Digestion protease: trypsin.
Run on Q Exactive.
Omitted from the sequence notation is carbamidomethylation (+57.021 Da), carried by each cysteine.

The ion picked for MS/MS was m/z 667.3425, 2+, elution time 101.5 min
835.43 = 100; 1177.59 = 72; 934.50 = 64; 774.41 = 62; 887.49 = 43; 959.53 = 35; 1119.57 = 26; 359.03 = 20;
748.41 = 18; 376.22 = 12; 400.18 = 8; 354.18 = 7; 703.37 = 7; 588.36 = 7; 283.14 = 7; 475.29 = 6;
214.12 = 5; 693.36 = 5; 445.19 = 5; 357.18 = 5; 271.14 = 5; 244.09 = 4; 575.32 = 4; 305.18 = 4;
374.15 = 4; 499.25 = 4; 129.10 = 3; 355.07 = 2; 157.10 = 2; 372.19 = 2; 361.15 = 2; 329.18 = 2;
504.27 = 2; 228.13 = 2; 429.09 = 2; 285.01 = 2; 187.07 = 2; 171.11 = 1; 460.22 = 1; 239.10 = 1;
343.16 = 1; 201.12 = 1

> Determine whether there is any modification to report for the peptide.
Yes. On the peptide: carbamylation on the N-terminus.

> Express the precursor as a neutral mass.
1332.670 Da, which is the difference m/z − 1.00728 multiplied by 2.

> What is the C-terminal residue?
Residue: lysine (K).

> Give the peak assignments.
305.18 y3 | 376.22 y4 | 475.29 y5 | 748.41 y7 | 835.43 y8 | 934.50 y9 | 1177.59 y12 | 157.10 b1 | 214.12 b2 | 271.14 b3 | 400.18 b4 | 499.25 b5 | 129.10 a1 | 372.19 a4 | 171.11 internal VA | 187.07 internal GE | 228.13 internal VAG | 244.09 internal GGE | 329.18 internal VAGT | 343.16 internal GGEV | 361.15 internal SCL | 460.22 internal VSCL

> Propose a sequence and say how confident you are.
[+43.0058]-LGGEVSCLVAGTK
Confidence in the match: 85%

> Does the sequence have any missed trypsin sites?
Missed sites: 0.

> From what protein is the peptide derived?
Electron transfer flavoprotein subunit alpha, mitochondrial (ETFA, P13804), residues 47 to 59.

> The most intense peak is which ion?
The ion y8 gives the peak at m/z 835.43; it corresponds to the last 8 residues (SCLVAGTK), charge 1+.

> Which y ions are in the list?
y3, y4, y5, y7, y8, y9 and y12.